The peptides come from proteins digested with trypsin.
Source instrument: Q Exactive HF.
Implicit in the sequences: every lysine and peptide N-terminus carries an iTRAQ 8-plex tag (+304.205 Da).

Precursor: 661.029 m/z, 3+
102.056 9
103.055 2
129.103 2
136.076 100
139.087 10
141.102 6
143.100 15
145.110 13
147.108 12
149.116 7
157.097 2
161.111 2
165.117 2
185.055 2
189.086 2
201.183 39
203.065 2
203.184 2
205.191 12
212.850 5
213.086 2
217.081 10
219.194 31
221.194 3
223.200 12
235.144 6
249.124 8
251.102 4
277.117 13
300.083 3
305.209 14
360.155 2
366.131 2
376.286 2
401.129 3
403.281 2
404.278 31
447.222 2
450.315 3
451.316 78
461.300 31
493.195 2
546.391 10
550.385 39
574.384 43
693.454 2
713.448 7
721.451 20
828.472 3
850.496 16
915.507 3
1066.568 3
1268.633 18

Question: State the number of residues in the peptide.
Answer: It has 12 residues.

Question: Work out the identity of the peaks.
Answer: y1 at 451.316 | y2 at 550.385 | y3 at 713.448 | y4 at 828.472 | y5 at 915.507 | b1 at 404.278 | b2 at 461.300 | b3 at 574.384 | b4 at 721.451 | b5 at 850.496 | b7 at 1066.568 | b9 at 1268.633 | a1 at 376.286 | a3 at 546.391 | a4 at 693.454 | DS-H2O internal at 185.055 | TD-CO internal at 189.086 | DS internal at 203.065 | TD internal at 217.081 | FE-CO internal at 249.124 | FE internal at 277.117 | SDY internal at 366.131 | GIFE internal at 447.222 | FETD internal at 493.195 | E immonium at 102.056 | Y immonium at 136.076 | intact tag at 305.209

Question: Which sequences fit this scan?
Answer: VGIFETDSDYVK
Probability: 99%

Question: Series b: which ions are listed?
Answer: b1, b2, b3, b4, b5, b7 and b9.

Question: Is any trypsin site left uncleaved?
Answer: Missed cleavages: none.